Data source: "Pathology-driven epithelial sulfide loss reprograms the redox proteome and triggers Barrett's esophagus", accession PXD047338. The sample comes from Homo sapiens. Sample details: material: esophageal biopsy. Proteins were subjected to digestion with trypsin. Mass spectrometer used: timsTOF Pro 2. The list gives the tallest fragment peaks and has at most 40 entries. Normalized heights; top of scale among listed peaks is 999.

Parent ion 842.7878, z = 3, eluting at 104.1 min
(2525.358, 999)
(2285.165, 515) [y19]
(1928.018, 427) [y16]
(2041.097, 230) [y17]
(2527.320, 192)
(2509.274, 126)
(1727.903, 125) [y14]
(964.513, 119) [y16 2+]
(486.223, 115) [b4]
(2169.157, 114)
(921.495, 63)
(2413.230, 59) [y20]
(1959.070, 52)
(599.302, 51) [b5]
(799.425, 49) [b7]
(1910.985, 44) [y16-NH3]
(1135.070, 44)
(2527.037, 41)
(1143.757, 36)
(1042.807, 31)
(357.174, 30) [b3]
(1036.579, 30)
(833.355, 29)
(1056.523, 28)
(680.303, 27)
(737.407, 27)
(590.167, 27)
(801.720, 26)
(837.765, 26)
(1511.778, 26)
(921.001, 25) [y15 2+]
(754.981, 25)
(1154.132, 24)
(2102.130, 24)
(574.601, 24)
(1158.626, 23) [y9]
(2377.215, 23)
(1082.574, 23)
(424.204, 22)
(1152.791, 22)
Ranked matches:
1) LQDEISLQQAELQSLREELQR (90%)
PTMs: none; Elemental formula: C106H180N32O39; Monoisotopic mass: 2525.3085 Da; Intensity explained: 46%; Taxon: Homo sapiens; Neutral mass: 2525.342 Da; Order not fixed by the main ion series: Q8-L12, Q13-R21